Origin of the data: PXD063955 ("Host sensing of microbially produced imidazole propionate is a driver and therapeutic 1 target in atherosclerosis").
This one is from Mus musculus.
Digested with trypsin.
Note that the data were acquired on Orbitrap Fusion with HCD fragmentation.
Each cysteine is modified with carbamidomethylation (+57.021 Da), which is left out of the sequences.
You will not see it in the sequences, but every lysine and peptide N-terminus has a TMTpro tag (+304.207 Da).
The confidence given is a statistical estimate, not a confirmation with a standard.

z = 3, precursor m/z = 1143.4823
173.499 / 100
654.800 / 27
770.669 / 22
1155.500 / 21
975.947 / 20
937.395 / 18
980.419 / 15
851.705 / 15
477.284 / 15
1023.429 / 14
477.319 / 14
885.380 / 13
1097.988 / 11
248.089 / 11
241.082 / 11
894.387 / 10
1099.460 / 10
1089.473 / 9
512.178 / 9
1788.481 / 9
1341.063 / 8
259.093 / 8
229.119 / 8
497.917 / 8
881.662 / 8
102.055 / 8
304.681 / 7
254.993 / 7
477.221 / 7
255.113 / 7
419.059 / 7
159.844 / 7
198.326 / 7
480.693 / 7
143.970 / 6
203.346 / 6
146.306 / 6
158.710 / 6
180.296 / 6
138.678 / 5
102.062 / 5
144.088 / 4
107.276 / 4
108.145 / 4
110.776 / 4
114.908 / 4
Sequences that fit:
* SREEEEEDEERLDEDDQNEEEEIDN, fairly high, 90%
Modified residues: only the fixed ones; Calculated monoisotopic mass: 3427.4104 Da; Error: +4.3 ppm; Matched intensity: 21%; Backbone bonds with an ion: 6 of 24; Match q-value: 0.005; From protein: DNA polymerase epsilon subunit 3 (Pole3, A0A0R4J091); Measured neutral mass: 3427.425 Da; Stretches of unproven order: S1-D8, E9-D13, E14-D15, Q17-E19, E20-I23, D24-N25
Labelled peaks:
102.055	E immonium
248.089	y2
654.800	b8 2+
975.947	b13 2+
1089.473	b15-NH3 2+
1097.988	b15 2+
1155.500	b16 2+
1341.063	b19 2+